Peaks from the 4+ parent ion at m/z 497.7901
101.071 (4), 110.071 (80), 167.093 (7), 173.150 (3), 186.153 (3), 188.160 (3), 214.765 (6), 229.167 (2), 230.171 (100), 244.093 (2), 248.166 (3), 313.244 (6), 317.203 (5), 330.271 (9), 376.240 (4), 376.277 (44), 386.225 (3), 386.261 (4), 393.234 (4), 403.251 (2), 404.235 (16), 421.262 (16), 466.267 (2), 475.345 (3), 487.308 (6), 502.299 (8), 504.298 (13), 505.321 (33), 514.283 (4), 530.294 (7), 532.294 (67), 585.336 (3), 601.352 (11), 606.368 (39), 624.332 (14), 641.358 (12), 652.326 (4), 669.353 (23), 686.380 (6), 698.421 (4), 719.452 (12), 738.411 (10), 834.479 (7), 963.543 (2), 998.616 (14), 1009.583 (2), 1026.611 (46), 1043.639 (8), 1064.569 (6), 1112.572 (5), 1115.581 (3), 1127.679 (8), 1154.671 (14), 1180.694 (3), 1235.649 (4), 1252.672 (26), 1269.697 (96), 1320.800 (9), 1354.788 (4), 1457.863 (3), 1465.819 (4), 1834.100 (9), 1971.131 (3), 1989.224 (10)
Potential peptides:
1) (+229.16)-SSQHK(+229.16)QDLTEK(+229.16)	firm
Modified residues: a TMT 6/10/11-plex tag on the N-terminus, a TMT 6/10/11-plex tag on K5 and a TMT 6/10/11-plex tag on K11
Elemental formula: C77[13C]12H149N20[15N]3O27
Calculated monoisotopic mass: 1987.1307 Da
Backbone bonds with an ion: 10 of 10
Protein: Cytoskeleton-associated protein 4 (CKAP4, Q07065)
Position in protein: 178-188
Observed mass: 1987.131 Da
Order taken from the database: none
What each peak is:
Q immonium	101.071
H immonium	110.071
whole tag	230.171
int. QD	244.093
b1+	317.203
a2+	376.240
y1+	376.277
b2-H2O+	386.225
b2+	404.235
y2-H2O+	487.308
a3+	504.298
y2+	505.321
b3-H2O+	514.283
b3+	532.294
int. K(+229.16)QD	601.352
y3+	606.368
a4+	641.358
b4-NH3+	652.326
b4+	669.353
y4+	719.452
int. HK(+229.16)QD	738.411
y5+	834.479
a5+	998.616
b5-NH3+	1009.583
b5+	1026.611
b6+	1154.671
b7-NH3+	1252.672
b7+	1269.697
b9-H2O+	1465.819

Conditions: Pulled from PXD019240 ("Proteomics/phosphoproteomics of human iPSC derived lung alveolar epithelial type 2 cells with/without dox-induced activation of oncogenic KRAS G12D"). Species sampled: Homo sapiens. The sample: strain: iPSC line with NKX2-1 GFP and SFTPC tdTomato reporters; material: iPSC-derived alveolar epithelial type 2 cells; genotype: doxycycline-inducible KRAS G12D in AAVS1; extract: whole proteome; tmt mix: doxycycline vs vehicle. Digestion of the proteins employed trypsin. Acquisition was done on Q Exactive HF-X. Fragment peaks have been charge-reduced to 1+ wherever their charge could be determined.